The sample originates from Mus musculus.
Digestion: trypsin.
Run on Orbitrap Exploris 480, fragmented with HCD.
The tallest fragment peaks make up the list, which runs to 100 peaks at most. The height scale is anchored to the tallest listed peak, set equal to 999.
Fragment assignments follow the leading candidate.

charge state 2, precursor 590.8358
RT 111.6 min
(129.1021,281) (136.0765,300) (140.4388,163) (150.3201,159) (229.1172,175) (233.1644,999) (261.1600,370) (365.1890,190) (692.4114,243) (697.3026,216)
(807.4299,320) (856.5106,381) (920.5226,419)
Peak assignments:
- y3, 365.1890
- y6, 692.4114
- y7, 807.4299
- y8, 920.5226
- b2, 261.1600
- y1-H2O, 129.1021
- a2, 233.1644
Sequence: LFLDITLM(+15.99)AK
Est. probability: 90%
Mods: oxidation on M8; Calculated monoisotopic mass: 1179.6573 Da; Explained intensity: 67%; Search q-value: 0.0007; Protein match: Lymphocyte antigen 86 (Ly86, O88188); Taxon: Mus musculus; Measured neutral mass: 1179.657 Da; Residues whose order the peaks leave open: L1-F2, I5-L7, M8-K10